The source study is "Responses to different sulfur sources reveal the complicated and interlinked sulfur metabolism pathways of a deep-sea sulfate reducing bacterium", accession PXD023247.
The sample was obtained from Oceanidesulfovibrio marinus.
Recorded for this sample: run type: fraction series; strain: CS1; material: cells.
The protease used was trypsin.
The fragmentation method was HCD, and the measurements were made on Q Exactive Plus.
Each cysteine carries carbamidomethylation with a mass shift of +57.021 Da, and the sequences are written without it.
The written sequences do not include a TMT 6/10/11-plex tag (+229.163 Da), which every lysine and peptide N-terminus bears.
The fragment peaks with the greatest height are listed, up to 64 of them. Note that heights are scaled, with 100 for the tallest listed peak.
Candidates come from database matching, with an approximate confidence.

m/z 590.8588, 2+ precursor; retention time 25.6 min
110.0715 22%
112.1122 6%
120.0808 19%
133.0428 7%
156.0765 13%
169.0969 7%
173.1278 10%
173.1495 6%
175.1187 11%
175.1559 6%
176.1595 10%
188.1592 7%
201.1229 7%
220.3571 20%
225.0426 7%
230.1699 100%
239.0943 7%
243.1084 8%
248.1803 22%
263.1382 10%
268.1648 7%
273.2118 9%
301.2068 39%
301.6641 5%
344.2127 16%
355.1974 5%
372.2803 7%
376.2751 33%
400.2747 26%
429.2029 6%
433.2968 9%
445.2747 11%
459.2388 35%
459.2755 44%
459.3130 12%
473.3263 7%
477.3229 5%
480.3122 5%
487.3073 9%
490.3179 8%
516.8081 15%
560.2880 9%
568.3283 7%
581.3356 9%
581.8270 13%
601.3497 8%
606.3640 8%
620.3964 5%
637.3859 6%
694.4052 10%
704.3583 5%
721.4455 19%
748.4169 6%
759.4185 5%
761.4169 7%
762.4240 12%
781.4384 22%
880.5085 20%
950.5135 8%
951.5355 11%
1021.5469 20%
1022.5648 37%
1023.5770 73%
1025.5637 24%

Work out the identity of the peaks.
{"imm F": 120.0808, "whole tag": 230.1699, "a1": 273.2118, "b1": 301.2068, "a2": 372.2803, "y1": 376.2751, "b2": 400.2747, "y2": 433.2968, "a3": 459.3130, "b3": 487.3073, "b5": 601.3497, "y4": 637.3859, "y5": 694.4052, "b6": 748.4169, "y6": 781.4384, "y7": 880.5085}

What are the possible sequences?
AVSGGFGK (confidence 99%)

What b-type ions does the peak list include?
b1, b2, b3, b5 and b6.

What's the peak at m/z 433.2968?
The peak at m/z 433.2968 is the ion y2, which here means the last 2 residues (GK), charge 1+.

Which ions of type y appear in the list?
y1, y2, y4, y5, y6 and y7.